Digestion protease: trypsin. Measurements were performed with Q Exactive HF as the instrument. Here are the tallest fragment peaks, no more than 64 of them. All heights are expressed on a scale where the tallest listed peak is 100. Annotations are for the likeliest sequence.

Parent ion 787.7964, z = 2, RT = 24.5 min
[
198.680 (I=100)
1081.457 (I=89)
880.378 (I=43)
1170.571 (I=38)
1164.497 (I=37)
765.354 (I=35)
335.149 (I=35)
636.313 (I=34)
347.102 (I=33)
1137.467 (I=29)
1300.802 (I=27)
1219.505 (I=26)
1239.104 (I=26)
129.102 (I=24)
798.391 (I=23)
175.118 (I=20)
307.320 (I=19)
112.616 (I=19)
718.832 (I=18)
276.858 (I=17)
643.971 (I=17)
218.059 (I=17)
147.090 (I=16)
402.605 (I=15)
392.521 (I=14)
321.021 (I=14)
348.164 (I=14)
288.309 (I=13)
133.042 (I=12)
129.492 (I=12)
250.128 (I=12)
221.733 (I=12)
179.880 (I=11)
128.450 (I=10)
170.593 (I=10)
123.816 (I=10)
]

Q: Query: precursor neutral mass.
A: Take the m/z, subtract 1.00728, multiply what remains by 2, and you get 1573.578 Da.

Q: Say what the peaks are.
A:
175.118  y1
335.149  y2
636.313  y5
765.354  y6
880.378  y7
1081.457  y9
218.059  b2
347.102  b3
1164.497  y10-CH4SO
133.042  a1

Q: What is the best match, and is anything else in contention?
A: C(cam)GEM(ox)SNDETSIC(cam)R
Estimated confidence: 0.99
Competing matches: nothing close

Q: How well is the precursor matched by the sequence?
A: Theoretical m/z = 787.7976, thus error = -1.6 ppm.

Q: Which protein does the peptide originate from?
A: peptidylglycine monooxygenase (Q86QQ6), residues 86 to 98; it is shared, with other genes numbering 1.